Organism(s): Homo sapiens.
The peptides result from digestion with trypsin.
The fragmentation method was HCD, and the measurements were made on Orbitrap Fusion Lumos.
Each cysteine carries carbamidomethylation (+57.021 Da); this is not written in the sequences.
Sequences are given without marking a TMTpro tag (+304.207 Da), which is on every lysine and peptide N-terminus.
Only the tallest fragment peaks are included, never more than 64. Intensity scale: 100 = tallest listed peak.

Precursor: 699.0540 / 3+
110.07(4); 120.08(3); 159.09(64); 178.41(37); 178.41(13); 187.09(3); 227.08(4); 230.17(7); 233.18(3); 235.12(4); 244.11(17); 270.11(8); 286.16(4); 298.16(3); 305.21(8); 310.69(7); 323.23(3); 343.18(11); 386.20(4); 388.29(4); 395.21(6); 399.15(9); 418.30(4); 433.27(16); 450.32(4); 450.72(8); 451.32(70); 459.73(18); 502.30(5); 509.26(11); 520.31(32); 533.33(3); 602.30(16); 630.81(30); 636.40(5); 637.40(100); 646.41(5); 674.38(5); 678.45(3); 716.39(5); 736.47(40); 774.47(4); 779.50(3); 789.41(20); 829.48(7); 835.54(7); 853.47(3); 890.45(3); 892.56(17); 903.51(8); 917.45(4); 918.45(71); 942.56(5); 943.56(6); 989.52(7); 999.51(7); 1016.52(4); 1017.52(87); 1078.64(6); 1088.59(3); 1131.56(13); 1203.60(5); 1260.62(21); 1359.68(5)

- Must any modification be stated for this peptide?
  Negative.

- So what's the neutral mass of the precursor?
  2094.140 Da, from (m/z − 1.00728) × 3.

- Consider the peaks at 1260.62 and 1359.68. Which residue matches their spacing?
  A residue mass of 99.07, that of valine (V), matches the observed gap of 99.06.

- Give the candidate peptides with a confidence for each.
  {"QSPGDEVWGVVWK": "99%"}

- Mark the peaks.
  W immonium at 159.09 | internal-WG at 244.11 | internal-PGD at 270.11 | internal-VW at 286.16 | cleaved tag at 305.21 | y2-NH3²⁺ at 310.69 | internal-VWG at 343.18 | internal-PGDE at 399.15 | b1 at 433.27 | y1 at 451.32 | b2-H2O at 502.30 | b2 at 520.31 | y2 at 637.40 | b4 at 674.38 | y3 at 736.47 | b5 at 789.41 | y4 at 835.54 | a6 at 890.45 | y5 at 892.56 | b6 at 918.45 | a7 at 989.52 | b7-H2O at 999.51 | b7 at 1017.52 | y6 at 1078.64 | b8 at 1203.60 | b9 at 1260.62 | b10 at 1359.68

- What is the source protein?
  Gamma-glutamylcyclotransferase (GGCT, O75223), residues 73 to 85.

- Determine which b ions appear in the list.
  b1, b2, b4, b5, b6, b7, b8, b9 and b10.

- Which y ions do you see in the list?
  y1, y2, y3, y4, y5 and y6.

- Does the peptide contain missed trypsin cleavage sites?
  There are none.